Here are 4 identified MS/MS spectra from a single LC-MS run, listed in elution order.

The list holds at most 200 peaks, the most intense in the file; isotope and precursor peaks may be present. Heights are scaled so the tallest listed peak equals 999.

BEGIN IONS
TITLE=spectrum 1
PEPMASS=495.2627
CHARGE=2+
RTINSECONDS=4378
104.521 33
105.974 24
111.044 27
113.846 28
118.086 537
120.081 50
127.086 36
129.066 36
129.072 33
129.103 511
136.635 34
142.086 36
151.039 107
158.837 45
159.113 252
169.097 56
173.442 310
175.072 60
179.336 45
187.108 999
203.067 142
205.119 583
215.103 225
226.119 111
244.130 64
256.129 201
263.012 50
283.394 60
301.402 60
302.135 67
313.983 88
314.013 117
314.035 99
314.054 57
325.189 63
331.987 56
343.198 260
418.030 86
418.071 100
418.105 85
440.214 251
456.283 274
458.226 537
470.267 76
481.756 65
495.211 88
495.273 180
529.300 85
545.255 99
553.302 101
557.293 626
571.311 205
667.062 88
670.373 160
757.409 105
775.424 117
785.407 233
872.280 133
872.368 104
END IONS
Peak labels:
118.086  y1 +V
205.119  y2 +S
775.424  y7
215.103  b2 +DV
343.198  b3 +K
458.226  b4 +D
557.293  b5 +V
670.373  b6 +L
785.407  b7 +D
302.135  y3-H2O
757.409  y7-H2O
325.189  b3-H2O
440.214  b4-H2O
187.108  a2
529.300  a5
175.072  int DS-CO
203.067  int DS
244.130  int KD
456.283  int KDVL
Potential peptides:
1. DVKDVLDSV, probability 99%
Calculated mass: 988.5077 Da
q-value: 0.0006
Protein's organism: Homo sapiens

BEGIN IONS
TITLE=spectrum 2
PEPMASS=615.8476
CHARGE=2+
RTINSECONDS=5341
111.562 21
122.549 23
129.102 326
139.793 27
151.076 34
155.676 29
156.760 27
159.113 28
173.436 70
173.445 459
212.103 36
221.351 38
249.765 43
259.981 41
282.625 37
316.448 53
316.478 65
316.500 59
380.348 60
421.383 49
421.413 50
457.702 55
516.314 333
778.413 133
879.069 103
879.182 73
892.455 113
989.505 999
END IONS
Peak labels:
516.314  y4
778.413  y6 +FD
892.455  y7 +N
989.505  y8 +P
212.103  int PN
Potential peptides:
1. KIPNFDVREI, probability 90%
Calculated mass: 1229.6768 Da
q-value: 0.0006
Protein's organism: Homo sapiens

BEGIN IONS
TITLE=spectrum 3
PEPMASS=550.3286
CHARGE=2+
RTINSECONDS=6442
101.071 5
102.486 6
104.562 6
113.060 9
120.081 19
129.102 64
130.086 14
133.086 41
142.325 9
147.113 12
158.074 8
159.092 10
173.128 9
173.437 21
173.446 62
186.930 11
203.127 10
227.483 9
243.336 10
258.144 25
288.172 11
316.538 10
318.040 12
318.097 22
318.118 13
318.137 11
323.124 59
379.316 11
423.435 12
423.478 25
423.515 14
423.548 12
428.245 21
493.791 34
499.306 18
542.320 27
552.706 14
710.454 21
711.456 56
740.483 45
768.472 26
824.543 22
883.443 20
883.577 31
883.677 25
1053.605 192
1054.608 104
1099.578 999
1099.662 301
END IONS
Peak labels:
258.144  b2 +KE
711.456  b6
824.543  b7 +L
101.071  imm. Q
Potential peptides:
1. KELAIRLQE, probability 85%
2. something unlisted, probability 15%
Calculated mass: 1098.6397 Da
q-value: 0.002
Protein's organism: Homo sapiens

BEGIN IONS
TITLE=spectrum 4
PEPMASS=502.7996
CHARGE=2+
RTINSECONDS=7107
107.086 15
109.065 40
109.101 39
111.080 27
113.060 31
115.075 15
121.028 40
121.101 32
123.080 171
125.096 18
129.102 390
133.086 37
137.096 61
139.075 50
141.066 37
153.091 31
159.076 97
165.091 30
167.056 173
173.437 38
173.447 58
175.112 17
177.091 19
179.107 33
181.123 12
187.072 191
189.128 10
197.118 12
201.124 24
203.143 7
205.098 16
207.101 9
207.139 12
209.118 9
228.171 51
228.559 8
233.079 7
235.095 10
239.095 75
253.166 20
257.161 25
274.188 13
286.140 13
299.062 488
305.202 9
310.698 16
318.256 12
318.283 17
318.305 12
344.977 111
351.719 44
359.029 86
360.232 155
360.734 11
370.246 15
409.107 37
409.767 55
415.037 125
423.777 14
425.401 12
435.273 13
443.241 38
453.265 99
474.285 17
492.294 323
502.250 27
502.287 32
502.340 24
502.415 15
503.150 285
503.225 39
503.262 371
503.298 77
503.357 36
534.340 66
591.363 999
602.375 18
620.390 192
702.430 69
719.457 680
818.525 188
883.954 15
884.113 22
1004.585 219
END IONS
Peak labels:
274.188  y2 +RV
534.340  y4 +FL
591.363  y5 +G
719.457  y6 +K
360.232  y6(2+)
818.525  y7 +V
409.767  y7(2+)
474.285  y8(2+) +E
187.072  b2 +GE
286.140  b3 +V
257.161  y2-NH3
370.246  y3-NH3
702.430  y6-NH3
351.719  y6-NH3(2+)
159.076  a2
1004.585  parent
205.098  int GF
228.171  int VK
360.734  y6(2+)+i
Potential peptides:
1. GEVKGFLRV, probability 99%
Calculated mass: 1003.5815 Da
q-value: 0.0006
Protein's organism: Homo sapiens

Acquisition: Sampled organism(s): Homo sapiens. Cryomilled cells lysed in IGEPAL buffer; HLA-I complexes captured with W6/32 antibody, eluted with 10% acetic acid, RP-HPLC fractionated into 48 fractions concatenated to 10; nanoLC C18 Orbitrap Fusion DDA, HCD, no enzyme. Peptides analyzed as is, no protease digest. Tandem mass spectra were obtained on Orbitrap Fusion.